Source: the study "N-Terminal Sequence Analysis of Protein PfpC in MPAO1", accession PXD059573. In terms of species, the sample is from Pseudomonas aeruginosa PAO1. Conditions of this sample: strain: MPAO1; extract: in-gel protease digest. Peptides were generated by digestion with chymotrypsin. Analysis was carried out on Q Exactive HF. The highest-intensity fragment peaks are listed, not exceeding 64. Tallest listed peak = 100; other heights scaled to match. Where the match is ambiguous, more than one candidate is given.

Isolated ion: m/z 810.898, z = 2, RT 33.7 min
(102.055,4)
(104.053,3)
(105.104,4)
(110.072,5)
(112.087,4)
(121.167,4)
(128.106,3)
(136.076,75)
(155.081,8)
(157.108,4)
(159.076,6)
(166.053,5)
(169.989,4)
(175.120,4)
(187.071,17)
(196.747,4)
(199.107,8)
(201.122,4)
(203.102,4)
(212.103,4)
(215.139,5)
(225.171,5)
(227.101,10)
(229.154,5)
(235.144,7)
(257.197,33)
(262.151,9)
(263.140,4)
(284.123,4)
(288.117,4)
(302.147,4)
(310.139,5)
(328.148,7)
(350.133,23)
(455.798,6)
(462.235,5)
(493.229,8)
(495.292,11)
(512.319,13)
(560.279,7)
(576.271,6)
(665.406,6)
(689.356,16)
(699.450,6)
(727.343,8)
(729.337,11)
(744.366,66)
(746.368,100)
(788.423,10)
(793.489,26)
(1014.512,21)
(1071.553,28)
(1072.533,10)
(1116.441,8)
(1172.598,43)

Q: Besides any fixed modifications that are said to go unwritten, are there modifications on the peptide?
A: No.

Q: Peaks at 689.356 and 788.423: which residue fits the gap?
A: The residue matching the gap of 99.067 is valine (V), residue mass 99.068.

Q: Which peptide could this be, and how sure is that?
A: GEYVTGPEVINAESR
Confidence in the match: 99%

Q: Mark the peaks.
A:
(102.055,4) E immonium
(104.053,3) unassigned
(105.104,4) unassigned
(110.072,5) unassigned
(112.087,4) R-NH3 immonium
(121.167,4) unassigned
(128.106,3) unassigned
(136.076,75) Y immonium
(155.081,8) unassigned
(157.108,4) y1-H2O
(159.076,6) a2
(166.053,5) unassigned
(169.989,4) unassigned
(175.120,4) y1
(187.071,17) b2
(196.747,4) unassigned
(199.107,8) unassigned
(201.122,4) unassigned
(203.102,4) unassigned
(212.103,4) unassigned
(215.139,5) unassigned
(225.171,5) unassigned
(227.101,10) unassigned
(229.154,5) unassigned
(235.144,7) unassigned
(257.197,33) unassigned
(262.151,9) y2
(263.140,4) unassigned
(284.123,4) int. GPE
(288.117,4) int. AES
(302.147,4) unassigned
(310.139,5) unassigned
(328.148,7) unassigned
(350.133,23) b3
(455.798,6) unassigned
(462.235,5) y4
(493.229,8) int. EYVT
(495.292,11) unassigned
(512.319,13) unassigned
(560.279,7) unassigned
(576.271,6) y5
(665.406,6) unassigned
(689.356,16) y6
(699.450,6) unassigned
(727.343,8) unassigned
(729.337,11) unassigned
(744.366,66) unassigned
(746.368,100) unassigned
(788.423,10) y7
(793.489,26) unassigned
(1014.512,21) y9
(1071.553,28) unassigned
(1072.533,10) unassigned
(1116.441,8) unassigned
(1172.598,43) y11

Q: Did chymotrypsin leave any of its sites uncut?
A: Total missed: 1 (after Y3).

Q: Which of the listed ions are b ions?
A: b2 and b3.

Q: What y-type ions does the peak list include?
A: y1, y2, y4, y5, y6, y7, y9 and y11.